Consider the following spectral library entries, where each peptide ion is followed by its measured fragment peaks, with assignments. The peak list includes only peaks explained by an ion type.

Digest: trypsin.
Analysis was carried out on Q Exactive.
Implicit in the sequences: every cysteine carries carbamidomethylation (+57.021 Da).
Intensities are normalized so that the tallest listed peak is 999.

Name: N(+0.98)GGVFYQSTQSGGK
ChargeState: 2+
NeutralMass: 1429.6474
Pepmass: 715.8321
MZ: [120.081, 129.103, 130.086, 136.076, 147.113, 173.056, 204.135, 230.077, 301.151, 311.138, 329.146, 348.188, 448.220, 476.212, 577.291, 664.328, 775.364, 792.386, 955.452, 1102.525]
I: [236, 332, 144, 177, 167, 170, 73, 967, 745, 62, 460, 219, 236, 75, 72, 508, 226, 497, 792, 999]
assignment: ["imm F", "y1-H2O", "y1-NH3", "imm Y", "y1", "b2", "y2", "b3", "a4", "b4-H2O", "b4", "y4", "a5", "b5", "y6", "y7", "y8-NH3", "y8", "y9", "y10"]
Confidence in the match: secure